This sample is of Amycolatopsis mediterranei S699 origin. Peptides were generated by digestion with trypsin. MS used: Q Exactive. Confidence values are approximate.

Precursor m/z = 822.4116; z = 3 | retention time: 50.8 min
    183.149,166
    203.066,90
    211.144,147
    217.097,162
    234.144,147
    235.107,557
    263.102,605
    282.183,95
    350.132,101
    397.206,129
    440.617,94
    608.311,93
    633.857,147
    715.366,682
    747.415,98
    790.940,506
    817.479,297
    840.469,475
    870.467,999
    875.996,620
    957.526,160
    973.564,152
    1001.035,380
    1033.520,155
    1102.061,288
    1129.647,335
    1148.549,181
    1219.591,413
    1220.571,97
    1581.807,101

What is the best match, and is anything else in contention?
* FDSDSYAVSGGLHGVGVSVVNALSK	99%

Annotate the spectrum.
  203.07 internal-DS
  234.14 y2
  235.11 a2
  263.10 b2
  350.13 b3
  633.86 y13^2+
  747.42 y16^2+
  790.94 y17^2+
  817.48 y8
  840.47 y18^2+
  876.00 y19^2+
  957.53 y20^2+
  973.56 y10
  1001.04 y21^2+
  1102.06 y23^2+
  1129.65 y12

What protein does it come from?
DNA gyrase subunit B (gyrB, A0A9R0U4A8), residues 106 to 130.

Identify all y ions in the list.
y2, y8, y10, y12, y13, y16, y17, y18, y19, y20, y21 and y23.

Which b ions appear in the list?
b2 and b3.

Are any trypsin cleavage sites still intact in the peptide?
No, none.